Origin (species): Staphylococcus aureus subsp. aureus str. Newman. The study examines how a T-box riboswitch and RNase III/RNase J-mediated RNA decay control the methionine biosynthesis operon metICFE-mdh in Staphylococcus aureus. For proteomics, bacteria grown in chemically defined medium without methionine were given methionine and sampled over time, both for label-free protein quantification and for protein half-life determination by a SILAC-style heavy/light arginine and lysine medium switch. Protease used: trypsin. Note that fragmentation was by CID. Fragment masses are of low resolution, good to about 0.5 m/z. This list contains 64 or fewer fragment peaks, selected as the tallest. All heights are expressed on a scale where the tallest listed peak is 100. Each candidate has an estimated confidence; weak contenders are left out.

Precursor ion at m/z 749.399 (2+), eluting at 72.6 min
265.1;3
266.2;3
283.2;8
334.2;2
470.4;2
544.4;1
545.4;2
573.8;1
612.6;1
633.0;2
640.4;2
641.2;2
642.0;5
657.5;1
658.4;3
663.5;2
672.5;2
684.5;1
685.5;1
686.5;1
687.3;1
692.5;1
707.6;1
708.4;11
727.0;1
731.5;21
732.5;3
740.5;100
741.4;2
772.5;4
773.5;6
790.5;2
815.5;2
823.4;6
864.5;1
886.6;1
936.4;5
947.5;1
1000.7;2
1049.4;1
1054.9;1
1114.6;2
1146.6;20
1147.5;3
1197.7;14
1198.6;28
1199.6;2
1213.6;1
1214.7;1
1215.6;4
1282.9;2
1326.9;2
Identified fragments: [(283.2, "y2"), (708.4, "y5"), (823.4, "y6"), (936.4, "y7"), (1146.6, "y9"), (642.0, "y10(2+)"), (790.5, "b7"), (1215.6, "b10"), (265.1, "y2-H2O"), (266.2, "y2-NH3"), (633.0, "y10-H2O(2+)"), (658.4, "b6-NH3"), (772.5, "b7-H2O"), (773.5, "b7-NH3"), (1197.7, "b10-H2O"), (1198.6, "b10-NH3"), (740.5, "prec-H2O(2+)"), (1147.5, "y9 iso1"), (1199.6, "b10-NH3 iso1")]
Ranked matches:
1. QSK(+8)PILDFYDQK(+8) | 99%
Chemical formula: C56[13C]12H104N12[15N]4O21
Calculated monoisotopic mass: 1496.7846 Da
Share of listed intensity explained: 77%
Organism: Staphylococcus aureus
Precursor neutral mass: 1496.783 Da
Residues the ladder does not order: Q1-S2, P4-I5, F8-D10, Q11-K12